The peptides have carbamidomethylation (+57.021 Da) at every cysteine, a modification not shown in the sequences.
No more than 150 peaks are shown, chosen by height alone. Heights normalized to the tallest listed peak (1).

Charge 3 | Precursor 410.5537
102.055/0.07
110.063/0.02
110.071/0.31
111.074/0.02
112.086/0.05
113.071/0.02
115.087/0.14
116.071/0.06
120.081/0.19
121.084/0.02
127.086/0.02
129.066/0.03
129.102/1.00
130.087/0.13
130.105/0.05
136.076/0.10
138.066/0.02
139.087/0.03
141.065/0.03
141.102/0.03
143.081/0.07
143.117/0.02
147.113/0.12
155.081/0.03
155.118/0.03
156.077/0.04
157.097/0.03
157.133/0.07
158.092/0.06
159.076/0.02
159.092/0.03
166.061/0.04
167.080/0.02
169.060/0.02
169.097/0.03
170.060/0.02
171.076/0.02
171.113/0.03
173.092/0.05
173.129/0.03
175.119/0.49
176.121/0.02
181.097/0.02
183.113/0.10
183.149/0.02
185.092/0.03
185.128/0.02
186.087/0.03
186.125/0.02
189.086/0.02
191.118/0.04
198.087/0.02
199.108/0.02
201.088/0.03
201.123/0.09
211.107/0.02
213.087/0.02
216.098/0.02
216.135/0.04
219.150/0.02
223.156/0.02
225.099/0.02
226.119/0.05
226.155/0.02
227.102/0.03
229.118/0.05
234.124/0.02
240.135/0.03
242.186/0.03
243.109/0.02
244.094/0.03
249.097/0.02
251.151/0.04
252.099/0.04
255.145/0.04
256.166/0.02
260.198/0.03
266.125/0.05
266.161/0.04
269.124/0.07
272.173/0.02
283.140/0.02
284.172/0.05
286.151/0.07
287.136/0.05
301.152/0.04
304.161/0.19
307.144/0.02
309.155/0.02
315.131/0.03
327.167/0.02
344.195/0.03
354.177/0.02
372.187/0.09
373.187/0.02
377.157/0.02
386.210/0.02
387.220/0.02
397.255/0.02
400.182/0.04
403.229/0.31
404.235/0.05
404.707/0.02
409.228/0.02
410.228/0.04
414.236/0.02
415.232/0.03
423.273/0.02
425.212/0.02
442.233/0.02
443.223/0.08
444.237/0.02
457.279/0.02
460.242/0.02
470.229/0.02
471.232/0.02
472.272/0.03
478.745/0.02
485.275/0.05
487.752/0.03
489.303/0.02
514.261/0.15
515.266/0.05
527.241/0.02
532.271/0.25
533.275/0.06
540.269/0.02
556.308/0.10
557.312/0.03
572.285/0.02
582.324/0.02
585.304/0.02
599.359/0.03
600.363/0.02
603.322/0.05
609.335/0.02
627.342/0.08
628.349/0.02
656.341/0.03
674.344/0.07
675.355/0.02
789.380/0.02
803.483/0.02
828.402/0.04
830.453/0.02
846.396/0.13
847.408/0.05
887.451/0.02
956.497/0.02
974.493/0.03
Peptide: AAIKGDAAEVER - very strong, 99%
Formula: C51H88N16O19; Precursor mass error: -1.5 ppm; Matched intensity: 37%; Backbone bonds with an ion: 10 of 11; Precursor neutral mass: 1228.639 Da; Residues the ladder does not order: none
Assigned peaks: 175.119 y1 | 403.229 y3 | 532.271 y4 | 304.161 y2 | 514.261 y4-H2O | 115.087 a2 | 846.396 y8 | 556.308 b6 | 372.187 int(KGDA) | 627.342 b7 | 143.081 b2 | 102.055 immonium E | 674.344 y6 | 286.151 y2-H2O | 158.092 y1-NH3 | 533.275 y4 iso1 | 287.136 y2-NH3 | 515.266 y4-H2O iso1 | 112.086 immonium R-NH3 | 404.235 y3 iso1 | 301.152 int(KGD) | 315.131 int(GDAA) | 244.094 int(GDA) | 487.752 y9 2+ | 557.312 b6 iso1 | 974.493 y9 | 656.341 y6-H2O | 176.121 y1 iso1 | 628.349 b7 iso1 | 414.236 int(IKGD) | 789.380 y7 | 478.745 y9-H2O 2+ | 585.304 y5-H2O | 256.166 b3 | 609.335 b7-H2O | 373.187 int(KGDA) iso1 | 423.273 b5-H2O

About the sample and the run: Conditions of this sample: run type: standard. MS2 fragmentation method: HCD. The peptides are synthetic standards.